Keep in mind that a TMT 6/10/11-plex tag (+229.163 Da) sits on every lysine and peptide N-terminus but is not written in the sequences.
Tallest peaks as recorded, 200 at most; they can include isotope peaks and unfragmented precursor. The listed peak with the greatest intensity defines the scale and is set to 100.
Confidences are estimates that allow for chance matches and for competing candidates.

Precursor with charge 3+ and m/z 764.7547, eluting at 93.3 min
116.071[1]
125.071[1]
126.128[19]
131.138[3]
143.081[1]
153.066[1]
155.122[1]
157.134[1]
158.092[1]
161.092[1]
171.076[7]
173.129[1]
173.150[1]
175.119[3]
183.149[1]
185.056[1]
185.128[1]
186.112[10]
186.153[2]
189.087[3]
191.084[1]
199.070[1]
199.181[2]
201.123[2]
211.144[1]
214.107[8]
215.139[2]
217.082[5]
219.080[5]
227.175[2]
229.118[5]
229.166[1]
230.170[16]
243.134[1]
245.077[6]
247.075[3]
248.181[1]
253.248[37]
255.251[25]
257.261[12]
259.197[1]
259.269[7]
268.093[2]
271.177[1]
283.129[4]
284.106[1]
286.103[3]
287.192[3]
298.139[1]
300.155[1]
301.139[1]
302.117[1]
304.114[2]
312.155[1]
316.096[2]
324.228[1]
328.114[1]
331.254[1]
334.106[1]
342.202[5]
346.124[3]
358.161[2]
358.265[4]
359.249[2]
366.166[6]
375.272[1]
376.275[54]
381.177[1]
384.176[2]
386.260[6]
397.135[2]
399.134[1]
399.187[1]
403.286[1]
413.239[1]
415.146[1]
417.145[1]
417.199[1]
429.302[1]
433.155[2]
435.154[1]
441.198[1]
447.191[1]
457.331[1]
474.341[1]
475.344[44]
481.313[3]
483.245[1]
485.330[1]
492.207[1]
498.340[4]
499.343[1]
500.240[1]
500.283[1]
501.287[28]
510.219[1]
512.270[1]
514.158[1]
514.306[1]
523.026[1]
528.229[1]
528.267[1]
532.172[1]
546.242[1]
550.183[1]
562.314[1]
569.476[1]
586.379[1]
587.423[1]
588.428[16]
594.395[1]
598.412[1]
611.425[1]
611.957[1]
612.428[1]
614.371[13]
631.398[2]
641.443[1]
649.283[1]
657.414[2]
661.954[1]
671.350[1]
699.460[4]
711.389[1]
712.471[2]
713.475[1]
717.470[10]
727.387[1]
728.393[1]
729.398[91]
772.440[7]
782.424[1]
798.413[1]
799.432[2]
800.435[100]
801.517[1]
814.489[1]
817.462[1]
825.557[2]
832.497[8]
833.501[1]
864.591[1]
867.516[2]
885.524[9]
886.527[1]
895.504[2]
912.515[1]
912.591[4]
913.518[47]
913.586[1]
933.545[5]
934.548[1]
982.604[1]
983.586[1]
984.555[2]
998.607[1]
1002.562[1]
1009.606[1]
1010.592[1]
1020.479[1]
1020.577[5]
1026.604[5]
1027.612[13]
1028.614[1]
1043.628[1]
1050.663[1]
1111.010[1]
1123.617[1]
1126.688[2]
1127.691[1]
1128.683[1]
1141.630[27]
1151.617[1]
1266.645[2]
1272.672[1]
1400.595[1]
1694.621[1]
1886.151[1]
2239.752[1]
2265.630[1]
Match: GVDLDALLDMSTDELVK (prob. 99%)
Modifications: only the fixed ones
Chemical formula: C94[13C]8H172N20[15N]2O34S
Calculated mass: 2291.2336 Da
Explained intensity: 74%
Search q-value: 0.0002
Neutral mass: 2291.242 Da
Residues whose order the peaks leave open: none
Interpreted peaks: tag reporter at 126.128, tag reporter at 131.138, int(AL-CO) at 157.134, int(ST-CO) at 161.092, int(ST-H2O) at 171.076, int(AL) at 185.128, int(ST) at 189.087, int(MS-CO) at 191.084, int(TD-H2O) at 199.070, int(LL-CO) at 199.181, int(DL-CO) at 201.123, int(EL-CO) at 215.139, int(TD) at 217.082, int(MS) at 219.080, int(LL) at 227.175, int(DL) at 229.118, whole tag at 230.170, int(EL) at 243.134, int(DE) at 245.077, int(DM) at 247.075, a(1) at 259.197, int(STD-H2O) at 286.103, b(1) at 287.192, int(LDA) at 300.155, int(STD) at 304.114, int(DMS-H2O) at 316.096, int(TDE-H2O) at 328.114, int(DMS) at 334.106, int(LLD) at 342.202, int(TDE) at 346.124, int(DEL) at 358.161, a(2) at 358.265, y(1)-NH3 at 359.249, y(1) at 376.275, b(2) at 386.260, int(LDAL) at 413.239, int(STDE) at 433.155, int(DMST) at 435.154, int(LDMS) at 447.191, y(2)-H2O at 457.331, y(2) at 475.344, b(3) at 501.287, a(4) at 586.379, y(3) at 588.428, b(4) at 614.371, y(4)-H2O at 699.460, b(5)-H2O at 711.389, y(4) at 717.470, b(5) at 729.398, a(6) at 772.440, y(12)++ at 782.424, b(6) at 800.435, y(5)-H2O at 814.489, y(5) at 832.497, y(5) isotope at 833.501, a(7) at 885.524, a(7) isotope at 886.527, b(7)-H2O at 895.504, b(7) at 913.518, y(6) at 933.545, y(6) isotope at 934.548, a(8) at 998.607, y(7)-H2O at 1002.562, y(7) at 1020.577, b(8) at 1026.604, b(9)-H2O at 1123.617, b(9) at 1141.630, y(8) at 1151.617, y(9) at 1266.645, b(10) at 1272.672

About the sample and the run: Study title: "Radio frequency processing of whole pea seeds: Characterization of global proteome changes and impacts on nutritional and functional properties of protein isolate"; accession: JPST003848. The sample under study is from Lathyrus oleraceus subsp. oleraceus. Experimental condition: material: seed protein isolate. Proteolysis was carried out with trypsin. Instrument of acquisition: Q Exactive.